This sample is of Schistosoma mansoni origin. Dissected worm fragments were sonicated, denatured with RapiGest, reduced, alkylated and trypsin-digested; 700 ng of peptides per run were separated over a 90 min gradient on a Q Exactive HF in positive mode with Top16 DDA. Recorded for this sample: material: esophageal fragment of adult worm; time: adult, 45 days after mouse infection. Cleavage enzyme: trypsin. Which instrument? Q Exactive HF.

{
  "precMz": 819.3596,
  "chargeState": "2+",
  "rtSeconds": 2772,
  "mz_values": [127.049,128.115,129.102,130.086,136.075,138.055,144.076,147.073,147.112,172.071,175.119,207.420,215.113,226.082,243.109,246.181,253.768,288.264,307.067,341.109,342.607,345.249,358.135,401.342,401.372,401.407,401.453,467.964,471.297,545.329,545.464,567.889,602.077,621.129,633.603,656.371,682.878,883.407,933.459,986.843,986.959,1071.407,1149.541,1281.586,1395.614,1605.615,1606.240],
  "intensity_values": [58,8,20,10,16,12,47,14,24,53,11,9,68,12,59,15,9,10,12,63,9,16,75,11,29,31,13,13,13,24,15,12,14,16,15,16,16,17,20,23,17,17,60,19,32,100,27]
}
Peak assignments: 147.112 -> y(1), 246.181 -> y(2), 345.249 -> y(3), 545.329 -> y(5), 1149.541 -> y(10), 1395.614 -> y(12), 172.071 -> b(1), 243.109 -> b(2), 358.135 -> b(3), 129.102 -> y(1)-H2O, 130.086 -> y(1)-NH3, 226.082 -> b(2)-NH3, 341.109 -> b(3)-NH3, 144.076 -> a(1), 215.113 -> a(2)
Possible identities: {"(cam)-NADMSEEMQAEVVK": "likely"}
Neutral mass: 1636.705 Da